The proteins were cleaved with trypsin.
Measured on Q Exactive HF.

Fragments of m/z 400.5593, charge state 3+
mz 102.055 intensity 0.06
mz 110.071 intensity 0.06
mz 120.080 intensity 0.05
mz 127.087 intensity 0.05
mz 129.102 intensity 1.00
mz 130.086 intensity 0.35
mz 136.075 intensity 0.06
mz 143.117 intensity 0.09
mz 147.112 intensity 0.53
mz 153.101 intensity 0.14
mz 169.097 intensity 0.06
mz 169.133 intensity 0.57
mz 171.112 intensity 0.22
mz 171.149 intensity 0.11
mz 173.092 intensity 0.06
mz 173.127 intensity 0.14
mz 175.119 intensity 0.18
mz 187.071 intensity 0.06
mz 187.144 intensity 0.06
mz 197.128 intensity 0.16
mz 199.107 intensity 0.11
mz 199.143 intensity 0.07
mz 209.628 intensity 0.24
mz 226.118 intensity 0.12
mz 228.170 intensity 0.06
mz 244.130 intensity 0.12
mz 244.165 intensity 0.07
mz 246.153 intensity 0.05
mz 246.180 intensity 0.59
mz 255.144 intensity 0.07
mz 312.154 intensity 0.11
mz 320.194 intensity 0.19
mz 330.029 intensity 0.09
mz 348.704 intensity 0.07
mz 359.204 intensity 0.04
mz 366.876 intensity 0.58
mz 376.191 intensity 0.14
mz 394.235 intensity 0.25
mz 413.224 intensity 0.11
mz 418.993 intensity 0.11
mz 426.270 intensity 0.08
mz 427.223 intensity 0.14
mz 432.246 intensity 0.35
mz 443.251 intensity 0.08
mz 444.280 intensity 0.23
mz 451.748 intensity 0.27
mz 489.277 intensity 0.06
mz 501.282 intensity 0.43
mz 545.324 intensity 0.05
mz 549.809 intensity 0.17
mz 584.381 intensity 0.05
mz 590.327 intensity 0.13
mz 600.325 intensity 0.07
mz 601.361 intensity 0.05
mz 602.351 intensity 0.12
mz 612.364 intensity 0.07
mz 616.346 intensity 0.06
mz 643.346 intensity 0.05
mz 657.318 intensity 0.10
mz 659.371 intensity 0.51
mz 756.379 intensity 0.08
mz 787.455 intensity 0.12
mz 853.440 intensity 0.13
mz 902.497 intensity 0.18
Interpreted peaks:
102.06 → imm E
129.10 → y1-H2O
130.09 → y1-NH3
147.11 → y1
169.13 → int. PV-CO
171.11 → a2
187.07 → int. GE
197.13 → int. PV
199.11 → b2
228.17 → y2-H2O
244.13 → int. DK
246.18 → y2
312.15 → int. PVD
366.88 → y11+++
394.24 → y8++
413.22 → b9++
432.25 → y4
451.75 → y9++
501.28 → y10++
545.32 → y5
549.81 → y11++
602.35 → y6
659.37 → y7
787.46 → y8
902.50 → y9
Peptide call: TPVDKGGIGEVK (99%)
Modifications: none
Formula: C52H90N14O18
Precursor error: +0.3 ppm
Cleavages seen: 11 of 11
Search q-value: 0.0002
Order not shown by the fragments: none